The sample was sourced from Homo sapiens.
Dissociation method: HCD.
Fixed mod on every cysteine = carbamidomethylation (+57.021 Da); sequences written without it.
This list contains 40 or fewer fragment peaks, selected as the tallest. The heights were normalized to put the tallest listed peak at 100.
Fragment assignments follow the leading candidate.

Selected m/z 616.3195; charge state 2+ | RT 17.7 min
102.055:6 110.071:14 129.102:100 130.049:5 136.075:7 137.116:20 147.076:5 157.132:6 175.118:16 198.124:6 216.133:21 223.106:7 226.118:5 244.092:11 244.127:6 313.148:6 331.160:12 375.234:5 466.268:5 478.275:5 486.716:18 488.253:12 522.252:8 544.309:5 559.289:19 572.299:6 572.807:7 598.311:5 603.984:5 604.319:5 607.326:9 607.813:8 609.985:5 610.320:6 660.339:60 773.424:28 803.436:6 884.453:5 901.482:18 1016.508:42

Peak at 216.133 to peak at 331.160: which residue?
A residue mass of 115.027, that of aspartate (D), matches the observed gap of 115.027.

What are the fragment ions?
m/z 175.118: y1
m/z 488.253: y5
m/z 559.289: y6
m/z 660.339: y7
m/z 773.424: y8
m/z 901.482: y9
m/z 1016.508: y10
m/z 572.807: y11++
m/z 216.133: b2
m/z 331.160: b3
m/z 572.299: b5
m/z 884.453: y9-NH3
m/z 198.124: b2-H2O
m/z 313.148: b3-H2O
m/z 544.309: a5
m/z 607.813: p-NH3++
m/z 244.092: internal DQ
m/z 244.127: internal KD

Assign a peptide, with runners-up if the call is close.
SKDQITAGNAAR
ID confidence: 99%
Close rivals: none in contention

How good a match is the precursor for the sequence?
The computed m/z is 616.3231; the error is therefore -5.9 ppm.

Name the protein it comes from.
Bifunctional phosphoribosylaminoimidazole carboxylase/phosphoribosylaminoimidazole succinocarboxamide synthetase (PAICS, P22234), residues 35 to 46.

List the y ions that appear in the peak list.
y1, y5, y6, y7, y8, y9, y10 and y11.